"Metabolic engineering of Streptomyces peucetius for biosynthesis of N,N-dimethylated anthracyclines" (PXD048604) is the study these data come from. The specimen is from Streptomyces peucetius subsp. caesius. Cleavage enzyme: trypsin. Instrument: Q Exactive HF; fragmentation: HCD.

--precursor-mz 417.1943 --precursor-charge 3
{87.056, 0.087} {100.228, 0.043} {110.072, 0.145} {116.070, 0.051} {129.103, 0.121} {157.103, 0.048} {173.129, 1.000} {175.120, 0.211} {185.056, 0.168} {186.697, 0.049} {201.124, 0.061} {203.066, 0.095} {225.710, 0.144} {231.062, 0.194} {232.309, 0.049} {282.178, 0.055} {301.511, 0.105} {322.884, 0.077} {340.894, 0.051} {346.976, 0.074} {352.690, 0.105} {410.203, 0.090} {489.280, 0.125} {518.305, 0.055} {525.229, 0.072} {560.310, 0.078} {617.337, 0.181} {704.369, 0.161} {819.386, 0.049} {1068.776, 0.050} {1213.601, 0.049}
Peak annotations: 175.120 (y1) | 489.280 (y4) | 560.310 (y5) | 617.337 (y6) | 704.369 (y7) | 352.690 (y7++) | 819.386 (y8) | 410.203 (y8++) | 525.229 (y10++) | 201.124 (b2) | 173.129 (a2) | 185.056 (int DS-H2O) | 203.066 (int DS) | 231.062 (int DD)
Putative peptide: SLDDDSGAAKDR
Match confidence: secure
Mods: none | Chemical formula: C48H80N16O23 | Monoisotopic mass: 1248.5582 Da | Cleavages seen: 7 of 11 | Neutral mass: 1248.561 Da | Order not fixed by the main ion series: S1-L2, A9-D11